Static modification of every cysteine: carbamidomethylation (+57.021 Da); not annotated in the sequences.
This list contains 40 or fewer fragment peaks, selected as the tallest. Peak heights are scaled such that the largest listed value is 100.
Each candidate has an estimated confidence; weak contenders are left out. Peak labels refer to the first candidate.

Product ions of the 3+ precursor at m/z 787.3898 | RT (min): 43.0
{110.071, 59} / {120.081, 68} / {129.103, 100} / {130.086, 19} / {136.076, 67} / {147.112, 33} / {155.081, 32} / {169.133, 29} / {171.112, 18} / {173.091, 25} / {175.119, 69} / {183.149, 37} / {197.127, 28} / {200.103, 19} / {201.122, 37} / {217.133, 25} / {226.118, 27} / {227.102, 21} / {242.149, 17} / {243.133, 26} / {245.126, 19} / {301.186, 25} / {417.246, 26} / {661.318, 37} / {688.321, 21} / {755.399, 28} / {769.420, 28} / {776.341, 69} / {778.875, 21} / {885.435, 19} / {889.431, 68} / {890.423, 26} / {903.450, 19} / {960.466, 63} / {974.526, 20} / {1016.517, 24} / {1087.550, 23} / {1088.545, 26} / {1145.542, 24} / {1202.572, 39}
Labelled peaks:
| m/z | ion |
|---|---|
| 175.119 | y1 |
| 776.341 | y6 |
| 889.431 | y7 |
| 960.466 | y8 |
| 1202.572 | y12 |
| 661.318 | y5 |
| 1088.545 | b11+i |
| 417.246 | y3 |
| 173.091 | a2 |
| 1016.517 | b10 |
| 1145.542 | y11 |
| 1087.550 | b11 |
| 200.103 | AAG internal |
| 903.450 | b9 |
| 885.435 | b9-18 |
| 242.149 | GAL internal |
Shortlist:
#1 EASGALRMSLAAGGGAALDEDLER, fairly confident, 90%
Modified residues: none
Chemical formula: C96H162N30O37S
Mass error: +1.6 ppm
Explained intensity: 41%
Observed mass: 2359.148 Da

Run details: Experimental condition: run type: standard. Dissociation method: HCD. These are synthetic peptides, not a digest.